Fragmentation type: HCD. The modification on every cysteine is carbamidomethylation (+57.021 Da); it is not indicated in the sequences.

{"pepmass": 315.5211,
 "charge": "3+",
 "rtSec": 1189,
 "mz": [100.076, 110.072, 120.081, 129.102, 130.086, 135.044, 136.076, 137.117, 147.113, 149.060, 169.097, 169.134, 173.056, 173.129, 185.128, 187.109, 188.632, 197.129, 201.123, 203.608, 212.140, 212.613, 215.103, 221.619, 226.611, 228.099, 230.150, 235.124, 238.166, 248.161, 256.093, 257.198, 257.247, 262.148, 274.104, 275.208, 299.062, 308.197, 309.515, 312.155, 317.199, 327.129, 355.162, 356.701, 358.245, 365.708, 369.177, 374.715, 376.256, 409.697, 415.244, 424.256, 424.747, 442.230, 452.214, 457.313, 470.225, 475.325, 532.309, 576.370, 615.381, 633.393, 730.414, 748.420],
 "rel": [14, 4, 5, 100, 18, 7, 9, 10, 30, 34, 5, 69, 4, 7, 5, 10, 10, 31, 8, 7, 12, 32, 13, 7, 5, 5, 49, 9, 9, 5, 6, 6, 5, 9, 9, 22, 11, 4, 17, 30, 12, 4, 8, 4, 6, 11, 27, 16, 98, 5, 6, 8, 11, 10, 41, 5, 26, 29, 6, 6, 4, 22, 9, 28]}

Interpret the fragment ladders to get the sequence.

The neutral mass of the precursor (m/z 315.5211, 3+) is 943.541 Da.

y fragments, read from the C-terminus, starting with one water and one proton (19.018):
y1 147.113: +128.095 = K
y2 275.208: +128.095 = K
y3 376.256: +101.048 = T
y4 475.325: +99.069 = V
y5 576.370: +101.045 = T
y6 633.393: +57.023 = G
y7 748.420: +115.027 = D
MH+ minus the last y ion: 196.13 = a gap that may be P + V (this step gives no order)

b ions: N-terminus first, starting mass one proton (1.007):
b2 197.129: +196.122 = a gap that may be P + V (this step gives no order)
b3 312.155: +115.026 = D
b4 369.177: +57.022 = G
b5 470.225: +101.048 = T

Putting the steps together: <gap 196.122>DGTVTKK. This is not a full sequence.

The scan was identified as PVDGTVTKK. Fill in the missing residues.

The gap of 196.122 is PV, calculated 196.121.
Its calculated mass is 943.534 Da, and the precursor gives 943.541.

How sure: 99%
Annotated peaks:
mz,ion
129.102,y1-H2O
130.086,y1-NH3
147.113,y1
169.134,a2
173.056,DG internal
173.129,TV-CO internal
187.109,VD-CO internal
188.632,y3++
197.129,b2
201.123,TV internal
212.140,TK-H2O internal
215.103,VD internal
230.150,TK internal
238.166,y4++
256.093,DGT-H2O internal
257.198,y2-H2O
274.104,DGT internal
275.208,y2
308.197,y6-H2O++
309.515,prec-H2O+++
312.155,b3
317.199,y6++
358.245,y3-H2O
365.708,y7-H2O++
369.177,b4
374.715,y7++
376.256,y3
415.244,y8-H2O++
442.230,a5
452.214,b5-H2O
457.313,y4-H2O
470.225,b5
475.325,y4
576.370,y5
615.381,y6-H2O
633.393,y6
730.414,y7-H2O
748.420,y7